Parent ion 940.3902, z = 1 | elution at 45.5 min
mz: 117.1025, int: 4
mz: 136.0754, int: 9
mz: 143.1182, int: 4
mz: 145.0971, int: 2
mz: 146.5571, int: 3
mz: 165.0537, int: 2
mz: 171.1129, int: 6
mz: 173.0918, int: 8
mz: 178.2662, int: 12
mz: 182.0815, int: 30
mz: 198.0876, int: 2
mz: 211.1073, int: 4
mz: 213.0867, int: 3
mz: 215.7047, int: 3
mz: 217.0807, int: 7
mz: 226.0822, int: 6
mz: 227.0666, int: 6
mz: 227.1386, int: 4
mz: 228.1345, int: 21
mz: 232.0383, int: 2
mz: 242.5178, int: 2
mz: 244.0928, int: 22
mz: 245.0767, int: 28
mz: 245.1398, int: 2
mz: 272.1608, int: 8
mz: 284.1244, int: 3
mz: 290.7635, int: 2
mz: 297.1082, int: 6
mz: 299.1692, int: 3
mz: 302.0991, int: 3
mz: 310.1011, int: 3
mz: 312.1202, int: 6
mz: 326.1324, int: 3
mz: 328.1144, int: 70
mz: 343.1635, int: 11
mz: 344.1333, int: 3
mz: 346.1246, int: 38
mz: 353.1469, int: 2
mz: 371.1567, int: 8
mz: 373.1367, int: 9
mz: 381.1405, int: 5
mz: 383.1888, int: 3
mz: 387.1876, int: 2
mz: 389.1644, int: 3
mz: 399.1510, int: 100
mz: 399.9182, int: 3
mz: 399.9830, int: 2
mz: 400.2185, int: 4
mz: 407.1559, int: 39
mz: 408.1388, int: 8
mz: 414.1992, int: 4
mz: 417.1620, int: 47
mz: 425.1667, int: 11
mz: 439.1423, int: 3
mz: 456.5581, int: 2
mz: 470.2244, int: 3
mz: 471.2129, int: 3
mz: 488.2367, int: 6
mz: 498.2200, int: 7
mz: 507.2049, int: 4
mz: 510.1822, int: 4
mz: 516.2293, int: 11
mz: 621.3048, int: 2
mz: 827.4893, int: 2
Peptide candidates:
  DETAVQDY [firm]
PTMs: none
Error: +0.8 ppm
Intensity explained: 67%
Cleavages seen: 6 of 7
Organism: Homo sapiens
Order taken from the database: D1-E2
Annotated peaks: y1 at 182.0815; y2 at 297.1082; y3 at 425.1667; b2 at 245.0767; b3 at 346.1246; b4 at 417.1620; b5 at 516.2293; y3-H2O at 407.1559; y4-NH3 at 507.2049; b4-H2O at 399.1510; b5-H2O at 498.2200; a2 at 217.0807; a4 at 389.1644; a5 at 488.2367; internal-AV-CO at 143.1182; internal-TA-CO at 145.0971; internal-AV at 171.1129; internal-TA at 173.0918; internal-VQ at 228.1345; internal-QD at 244.0928; internal-TAV at 272.1608; internal-AVQ at 299.1692; internal-VQD at 343.1635; internal-TAVQ at 400.2185; internal-AVQD at 414.1992; Y immonium at 136.0754

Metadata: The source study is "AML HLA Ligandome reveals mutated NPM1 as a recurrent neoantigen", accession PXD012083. Material from Homo sapiens was analysed. Sample details: clinical group: acute myeloid leukemia; extract: HLA-bound peptides (immunoprecipitation). Note that the peptides were measured with no protease digestion. Fragmentation was carried out by HCD.